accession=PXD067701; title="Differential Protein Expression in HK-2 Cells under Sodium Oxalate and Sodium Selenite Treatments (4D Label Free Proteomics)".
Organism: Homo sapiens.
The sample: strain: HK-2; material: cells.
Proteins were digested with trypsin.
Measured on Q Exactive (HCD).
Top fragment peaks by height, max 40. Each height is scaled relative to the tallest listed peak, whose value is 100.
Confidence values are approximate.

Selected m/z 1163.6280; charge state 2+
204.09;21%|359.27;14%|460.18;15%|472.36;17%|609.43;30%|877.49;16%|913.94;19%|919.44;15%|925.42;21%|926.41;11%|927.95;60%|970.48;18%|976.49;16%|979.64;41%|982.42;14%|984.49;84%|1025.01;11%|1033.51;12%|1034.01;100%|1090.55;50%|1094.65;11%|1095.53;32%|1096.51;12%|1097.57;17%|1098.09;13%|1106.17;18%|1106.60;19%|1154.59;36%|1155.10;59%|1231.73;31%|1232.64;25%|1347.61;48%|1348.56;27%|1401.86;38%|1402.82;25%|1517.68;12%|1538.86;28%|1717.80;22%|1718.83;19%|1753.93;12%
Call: DQDTLSQHGIHDGLTVHLVIK
Assignment confidence: 99%
Chemical formula: C101H164N30O33 | Calculated mass: 2325.2077 Da | Precursor mass error: +14.5 ppm | Intensity explained: 69% | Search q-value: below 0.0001 | Protein match: Ubiquilin-1 (UBQLN1, Q9UMX0) | Residues: 87-107 | Protein's organism: Homo sapiens | Observed mass: 2325.241 Da | Stretches of unproven order: D1-T4, S6-Q7, G13-L14, T15-V16
Ion assignments: 359.27 y3 | 460.18 b4 | 472.36 y4 | 877.49 y16++ | 919.44 b17-NH3++ | 925.42 b8 | 927.95 b17++ | 979.64 y9 | 982.42 b9 | 984.49 b18++ | 1025.01 b19-H2O++ | 1034.01 b19++ | 1090.55 b20++ | 1094.65 y10 | 1095.53 b10 | 1097.57 y20-NH3++ | 1154.59 precursor-H2O++ | 1155.10 precursor-NH3++ | 1231.73 y11 | 1347.61 b12 | 1517.68 b14 | 1538.86 y14 | 1717.80 b16